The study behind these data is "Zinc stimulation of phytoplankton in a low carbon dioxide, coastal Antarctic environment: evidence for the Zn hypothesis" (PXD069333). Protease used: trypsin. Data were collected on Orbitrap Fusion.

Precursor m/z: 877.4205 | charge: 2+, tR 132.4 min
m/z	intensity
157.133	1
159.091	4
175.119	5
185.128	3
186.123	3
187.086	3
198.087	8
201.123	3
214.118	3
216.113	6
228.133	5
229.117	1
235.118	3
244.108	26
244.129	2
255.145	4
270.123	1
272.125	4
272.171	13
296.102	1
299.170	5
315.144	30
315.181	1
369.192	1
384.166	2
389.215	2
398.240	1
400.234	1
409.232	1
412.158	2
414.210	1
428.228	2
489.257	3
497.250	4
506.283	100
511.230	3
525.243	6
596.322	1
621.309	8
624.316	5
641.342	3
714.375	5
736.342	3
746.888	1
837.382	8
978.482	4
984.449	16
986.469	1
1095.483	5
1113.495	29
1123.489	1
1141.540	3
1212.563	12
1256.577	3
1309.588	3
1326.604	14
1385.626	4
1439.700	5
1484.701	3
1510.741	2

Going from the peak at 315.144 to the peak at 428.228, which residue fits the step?
A difference of 113.084 is observed; it matches leucine or isoleucine (L/I), residue mass 113.084.

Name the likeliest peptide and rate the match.
GWALNVEFTDDPHPR, firm

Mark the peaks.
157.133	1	internal AL-CO
159.091	4	imm. W
175.119	5	y1+
185.128	3	internal AL
186.123	3	internal NV-CO
187.086	3	?
198.087	8	?
201.123	3	internal VE-CO
214.118	3	internal NV
216.113	6	a2+
228.133	5	internal LN
229.117	1	internal VE
235.118	3	internal PH
244.108	26	b2+
244.129	2	?
255.145	4	y2-NH3+
270.123	1	?
272.125	4	?
272.171	13	y2+
296.102	1	?
299.170	5	internal ALN
315.144	30	b3+
315.181	1	?
369.192	1	?
384.166	2	?
389.215	2	?
398.240	1	internal ALNV
400.234	1	a4+
409.232	1	y3+
412.158	2	?
414.210	1	?
428.228	2	b4+
489.257	3	y4-NH3+
497.250	4	?
506.283	100	y4+
511.230	3	?
525.243	6	b5-NH3+
596.322	1	?
621.309	8	y5+
624.316	5	b6-NH3+
641.342	3	b6+
714.375	5	?
736.342	3	y6+
746.888	1	?
837.382	8	y7+
978.482	4	?
984.449	16	y8+
986.469	1	?
1095.483	5	y9-H2O+
1113.495	29	y9+
1123.489	1	?
1141.540	3	?
1212.563	12	y10+
1256.577	3	?
1309.588	3	y11-NH3+
1326.604	14	y11+
1385.626	4	?
1439.700	5	y12+
1484.701	3	?
1510.741	2	y13+

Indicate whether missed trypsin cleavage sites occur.
It has none.

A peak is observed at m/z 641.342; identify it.
The ion at m/z 641.342 is b6+, corresponding to the first 6 residues (GWALNV), charge 1+.